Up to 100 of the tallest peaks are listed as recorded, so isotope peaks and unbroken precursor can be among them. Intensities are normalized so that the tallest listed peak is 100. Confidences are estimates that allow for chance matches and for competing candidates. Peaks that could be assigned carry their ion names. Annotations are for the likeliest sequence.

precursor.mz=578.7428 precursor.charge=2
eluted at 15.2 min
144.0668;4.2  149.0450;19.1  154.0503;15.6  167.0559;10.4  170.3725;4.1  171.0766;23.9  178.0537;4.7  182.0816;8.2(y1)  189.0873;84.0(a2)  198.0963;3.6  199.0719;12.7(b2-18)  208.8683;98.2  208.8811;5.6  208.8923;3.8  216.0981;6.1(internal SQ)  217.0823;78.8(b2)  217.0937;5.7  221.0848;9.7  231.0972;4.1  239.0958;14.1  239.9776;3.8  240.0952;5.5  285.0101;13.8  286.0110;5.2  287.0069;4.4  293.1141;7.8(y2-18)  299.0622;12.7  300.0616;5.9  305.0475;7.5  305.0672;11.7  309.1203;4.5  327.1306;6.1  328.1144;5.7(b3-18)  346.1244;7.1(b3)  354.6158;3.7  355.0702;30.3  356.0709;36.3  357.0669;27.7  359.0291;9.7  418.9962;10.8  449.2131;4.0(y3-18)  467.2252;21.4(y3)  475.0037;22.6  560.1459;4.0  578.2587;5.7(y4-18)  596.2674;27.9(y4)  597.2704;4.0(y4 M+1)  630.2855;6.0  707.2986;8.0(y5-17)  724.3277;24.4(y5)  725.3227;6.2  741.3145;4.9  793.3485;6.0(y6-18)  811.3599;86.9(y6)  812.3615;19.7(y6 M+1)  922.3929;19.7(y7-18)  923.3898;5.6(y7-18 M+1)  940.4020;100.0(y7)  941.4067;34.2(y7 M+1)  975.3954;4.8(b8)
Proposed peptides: {"SEESQEREY": "99%"}
Modified residues: none | Chemical formula: C46H69N13O22 | Calculated monoisotopic mass: 1155.4680 Da | Precursor mass error: +2.6 ppm | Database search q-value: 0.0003 | Source protein: Secretogranin-1 (Chgb, P16014) | Position in protein: 375-383 | Taxon: Mus musculus | Residues the ladder does not order: S1-E2, R7-E8

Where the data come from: Organism of origin: Mus musculus. 5 µL CSF digested with LysC/trypsin in ammonium bicarbonate with deoxycholate, reduced and alkylated, STAGE-tip C18 desalting; EASY-nLC 1000, 120 min gradient, Q Exactive HF, DDA and DIA; label-free quantification. Recorded for this sample: material: cerebrospinal fluid. Digestion protease: trypsin. Note that the data were acquired on Q Exactive HF with HCD fragmentation.